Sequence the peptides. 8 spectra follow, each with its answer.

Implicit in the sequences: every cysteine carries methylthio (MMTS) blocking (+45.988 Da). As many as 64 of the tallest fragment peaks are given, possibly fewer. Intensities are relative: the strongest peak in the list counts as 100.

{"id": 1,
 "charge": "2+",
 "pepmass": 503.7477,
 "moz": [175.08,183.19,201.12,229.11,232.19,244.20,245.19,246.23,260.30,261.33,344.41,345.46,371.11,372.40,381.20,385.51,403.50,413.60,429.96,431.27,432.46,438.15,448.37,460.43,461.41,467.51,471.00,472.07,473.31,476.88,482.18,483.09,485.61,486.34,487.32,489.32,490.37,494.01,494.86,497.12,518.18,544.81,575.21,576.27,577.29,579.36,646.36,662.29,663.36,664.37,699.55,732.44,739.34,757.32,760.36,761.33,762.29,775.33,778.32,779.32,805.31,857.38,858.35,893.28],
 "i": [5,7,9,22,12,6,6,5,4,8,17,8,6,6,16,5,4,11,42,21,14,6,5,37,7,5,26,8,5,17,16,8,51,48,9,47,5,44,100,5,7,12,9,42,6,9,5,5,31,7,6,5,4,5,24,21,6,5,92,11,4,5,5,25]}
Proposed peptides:
* IDDSSGSIGR: 90%
Annotated peaks:
y1+ 175.08
a2+ 201.12
b2+ 229.11
y2+ 232.19
b3+ 344.41
b4+ 431.27
y5+ 489.32
y5+ 13C 490.37
precursor-H2O++ 494.86
b5+ 518.18
b6+ 575.21
y6+ 576.27
y6+ 13C 577.29
y7-NH3+ 646.36
b7+ 662.29
y7+ 663.36
y7+ 13C 664.37
b8-H2O+ 757.32
y8-H2O+ 760.36
b8+ 775.33
y8+ 778.32
y8+ 13C 779.32
y9+ 893.28

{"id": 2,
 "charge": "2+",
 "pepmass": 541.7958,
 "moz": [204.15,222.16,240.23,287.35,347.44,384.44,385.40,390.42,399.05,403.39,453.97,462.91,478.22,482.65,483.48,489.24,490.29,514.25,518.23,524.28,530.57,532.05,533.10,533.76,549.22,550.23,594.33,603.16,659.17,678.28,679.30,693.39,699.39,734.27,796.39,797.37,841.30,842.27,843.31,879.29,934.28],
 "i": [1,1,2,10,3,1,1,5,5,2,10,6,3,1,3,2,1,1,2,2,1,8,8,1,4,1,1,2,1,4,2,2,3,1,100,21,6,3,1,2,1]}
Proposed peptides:
* TGQPPLVADGK: 99%
Annotated peaks:
b3+ 287.35
y8++ 399.05
y9-H2O++ 453.97
y9++ 462.91
y7+ 699.39
y8+ 796.39
y8+ 13C 797.37

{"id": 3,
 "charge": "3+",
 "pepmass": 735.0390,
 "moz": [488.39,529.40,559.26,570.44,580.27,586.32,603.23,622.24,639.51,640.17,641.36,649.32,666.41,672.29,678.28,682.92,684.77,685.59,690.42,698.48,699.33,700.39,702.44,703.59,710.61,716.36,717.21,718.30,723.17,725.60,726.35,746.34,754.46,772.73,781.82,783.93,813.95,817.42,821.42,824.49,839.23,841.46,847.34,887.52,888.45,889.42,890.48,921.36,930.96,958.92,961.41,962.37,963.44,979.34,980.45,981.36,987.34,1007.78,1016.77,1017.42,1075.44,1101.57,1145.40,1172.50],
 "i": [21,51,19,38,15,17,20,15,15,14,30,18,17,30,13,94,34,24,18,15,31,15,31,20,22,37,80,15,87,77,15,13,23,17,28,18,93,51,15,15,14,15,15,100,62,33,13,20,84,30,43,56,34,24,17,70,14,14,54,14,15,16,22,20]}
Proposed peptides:
* GLATSFFDPSHDSSLAPNLVK: 99%
Annotated peaks:
b6-H2O+ 559.26
y5+ 570.44
y6+ 641.36
y13++ 682.92
y20+++ or b14-H2O++ 716.36
b14++ 725.60
y7+ 754.46
b15++ 781.82
y15++ 813.95
b16++ 817.42
b8-H2O+ 821.42
y8-NH3+ 824.49
b8+ 839.23
y8+ 841.46
y16++ 887.52
y17++ 930.96
b19++ 979.34
y18++ 981.36
y19++ 1016.77

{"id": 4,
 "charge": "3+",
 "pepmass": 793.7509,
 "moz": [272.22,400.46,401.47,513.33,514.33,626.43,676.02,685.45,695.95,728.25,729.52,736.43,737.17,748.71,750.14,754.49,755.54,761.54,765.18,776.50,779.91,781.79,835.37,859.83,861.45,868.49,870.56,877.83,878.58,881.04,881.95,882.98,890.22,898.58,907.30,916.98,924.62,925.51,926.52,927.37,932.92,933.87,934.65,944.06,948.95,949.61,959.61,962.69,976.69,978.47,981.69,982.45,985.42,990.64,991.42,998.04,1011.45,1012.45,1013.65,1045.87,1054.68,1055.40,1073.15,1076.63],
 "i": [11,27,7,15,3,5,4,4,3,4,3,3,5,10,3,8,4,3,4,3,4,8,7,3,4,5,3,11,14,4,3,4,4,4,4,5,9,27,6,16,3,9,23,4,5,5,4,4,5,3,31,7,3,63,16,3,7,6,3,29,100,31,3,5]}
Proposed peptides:
* EMLKEFEFNSISGLQLIQPR: 90%
Annotated peaks:
y2+ 272.22
y3+ 400.46
y3+ 13C 401.47
y4+ 513.33
y4+ 13C 514.33
y5+ 626.43
y6+ 754.49
y6+ 13C 755.54
b15++ 877.83
y8+ 924.62
b16++ 933.87
b17-H2O++ 981.69
b17++ 990.64
b18-H2O++ 1045.87
b18++ 1054.68

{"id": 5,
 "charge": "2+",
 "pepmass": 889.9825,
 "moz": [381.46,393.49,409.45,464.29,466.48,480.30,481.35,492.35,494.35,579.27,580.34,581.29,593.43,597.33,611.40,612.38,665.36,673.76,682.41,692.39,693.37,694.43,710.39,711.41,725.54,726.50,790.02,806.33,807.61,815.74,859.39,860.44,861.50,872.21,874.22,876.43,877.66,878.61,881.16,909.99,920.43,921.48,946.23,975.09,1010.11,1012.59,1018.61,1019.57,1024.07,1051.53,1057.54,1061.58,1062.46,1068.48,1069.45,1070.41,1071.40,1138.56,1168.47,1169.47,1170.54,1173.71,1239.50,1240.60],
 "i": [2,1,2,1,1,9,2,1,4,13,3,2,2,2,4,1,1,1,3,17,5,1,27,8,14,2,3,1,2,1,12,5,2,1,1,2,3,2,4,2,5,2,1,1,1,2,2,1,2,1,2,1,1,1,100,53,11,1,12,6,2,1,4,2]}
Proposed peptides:
* LSEPLAVPLPPEVICR: 99%
Annotated peaks:
b6-H2O+ 593.43
a7+ 682.41
b7-H2O+ 692.39
b7-H2O+ 13C 693.37
b7+ 710.39
b7+ 13C 711.41
y13++ 725.54
y14++ 790.02
y7+ 859.39
y7+ 13C 860.44
b9+ 920.43
b9+ 13C 921.48
y9+ 1069.45
y9+ 13C 1070.41
y10+ 1168.47
y10+ 13C 1169.47
y11+ 1239.50
y11+ 13C 1240.60

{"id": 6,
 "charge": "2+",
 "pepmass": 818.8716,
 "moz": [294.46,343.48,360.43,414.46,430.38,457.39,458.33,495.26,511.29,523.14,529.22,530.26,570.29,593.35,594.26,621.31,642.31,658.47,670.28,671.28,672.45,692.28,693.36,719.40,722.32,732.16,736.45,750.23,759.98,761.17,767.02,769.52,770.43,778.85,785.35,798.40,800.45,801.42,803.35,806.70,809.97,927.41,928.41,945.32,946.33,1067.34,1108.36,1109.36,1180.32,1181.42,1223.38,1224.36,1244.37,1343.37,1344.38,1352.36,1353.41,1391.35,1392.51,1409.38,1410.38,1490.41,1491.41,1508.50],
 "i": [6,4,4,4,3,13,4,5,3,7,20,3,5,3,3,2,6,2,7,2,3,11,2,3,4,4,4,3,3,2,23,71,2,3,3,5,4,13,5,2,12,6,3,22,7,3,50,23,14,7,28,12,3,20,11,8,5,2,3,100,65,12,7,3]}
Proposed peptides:
* VKGEDYEPCLYFK: 99%
Annotated peaks:
y3+ 457.39
y3+ 13C 458.33
b5-H2O+ 511.29
b5+ 529.22
b5+ 13C 530.26
y4+ 570.29
b6+ 692.28
b6+ 13C 693.36
y5+ 719.40
y12++ 769.52
b7-H2O+ 803.35
precursor-H2O++ 809.97
y7-H2O+ 927.41
y7+ 945.32
y7+ 13C 946.33
b9+ 1067.34
y8+ 1108.36
y8+ 13C 1109.36
b10+ 1180.32
b10+ 13C 1181.42
y9+ 1223.38
y9+ 13C 1224.36
b11+ 1343.37
b11+ 13C 1344.38
y10+ 1352.36
y10+ 13C 1353.41
y11-H2O+ 1391.35
y11-NH3+ 1392.51
y11+ 1409.38
y11+ 13C 1410.38
b12+ 1490.41
b12+ 13C 1491.41

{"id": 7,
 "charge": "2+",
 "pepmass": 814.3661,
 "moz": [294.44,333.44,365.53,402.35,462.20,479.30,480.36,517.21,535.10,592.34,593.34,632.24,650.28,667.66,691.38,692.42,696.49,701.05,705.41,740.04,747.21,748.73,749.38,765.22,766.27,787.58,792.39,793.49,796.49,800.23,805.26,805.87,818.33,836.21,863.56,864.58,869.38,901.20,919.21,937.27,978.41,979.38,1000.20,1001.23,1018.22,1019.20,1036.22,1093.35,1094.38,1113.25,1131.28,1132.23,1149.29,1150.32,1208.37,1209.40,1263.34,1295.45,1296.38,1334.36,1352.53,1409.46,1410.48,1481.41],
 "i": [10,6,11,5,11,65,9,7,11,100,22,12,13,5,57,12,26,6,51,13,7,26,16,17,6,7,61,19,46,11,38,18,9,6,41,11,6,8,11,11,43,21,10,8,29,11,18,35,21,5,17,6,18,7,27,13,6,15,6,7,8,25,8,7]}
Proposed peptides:
* MSGGSDDDATVINAFK: 99%
Annotated peaks:
y4-NH3+ 462.20
y4+ 479.30
y4+ 13C 480.36
b6-H2O+ 517.21
b6+ 535.10
y5+ 592.34
y5+ 13C 593.34
b7-H2O+ 632.24
b7+ 650.28
y6+ 691.38
y6+ 13C 692.42
y14++ 705.41
b8-H2O+ 747.21
y15++ 748.73
b8+ 765.22
b8+ 13C 766.27
y7+ 792.39
y7+ 13C 793.49
precursor-H2O++ 805.26
b9+ 836.21
y8+ 863.56
y8+ 13C 864.58
b10-H2O+ 919.21
b10+ 937.27
y9+ 978.41
y9+ 13C 979.38
b11-H2O+ 1018.22
b11-H2O+ 13C 1019.20
b11+ 1036.22
y10+ 1093.35
y10+ 13C 1094.38
b12-H2O+ 1131.28
b12-H2O+ 13C 1132.23
b12+ 1149.29
b12+ 13C 1150.32
y11+ 1208.37
y11+ 13C 1209.40
b13+ 1263.34
y12+ 1295.45
y12+ 13C 1296.38
y13+ 1352.53
y14+ 1409.46
y14+ 13C 1410.48
b15+ 1481.41

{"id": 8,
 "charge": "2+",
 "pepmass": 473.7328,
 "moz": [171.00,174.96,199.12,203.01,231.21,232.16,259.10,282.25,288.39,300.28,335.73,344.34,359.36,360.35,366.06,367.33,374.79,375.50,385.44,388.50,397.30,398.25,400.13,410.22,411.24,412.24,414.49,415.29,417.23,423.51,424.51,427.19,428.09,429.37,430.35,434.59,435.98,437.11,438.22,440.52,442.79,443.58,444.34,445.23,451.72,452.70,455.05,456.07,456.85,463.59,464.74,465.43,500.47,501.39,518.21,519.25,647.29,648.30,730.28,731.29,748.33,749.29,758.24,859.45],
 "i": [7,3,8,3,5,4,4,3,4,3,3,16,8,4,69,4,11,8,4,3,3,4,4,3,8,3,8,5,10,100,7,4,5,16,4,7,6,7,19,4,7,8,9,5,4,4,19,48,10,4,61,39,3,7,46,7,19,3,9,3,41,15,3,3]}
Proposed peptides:
* TPTETNQR: 99%
Annotated peaks:
b2+ 199.12
b3+ 300.28
y6++ 374.79
b4-H2O+ 411.24
b4-H2O+ 13C 412.24
y3+ 417.23
y7++ 423.51
precursor-H2O++ 464.74
y4+ 518.21
y4+ 13C 519.25
y5+ 647.29
y5+ 13C 648.30
y6-H2O+ 730.28
y6+ 748.33
y6+ 13C 749.29

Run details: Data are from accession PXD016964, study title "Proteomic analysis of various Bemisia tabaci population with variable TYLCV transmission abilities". This one is from Bemisia tabaci. Conditions of this sample: material: whole adult insects; medium: cotton seedlings. The proteins underwent trypsin digestion. For these measurements the instrument was LTQ Orbitrap Velos. Fragment m/z values are accurate only to about 0.5.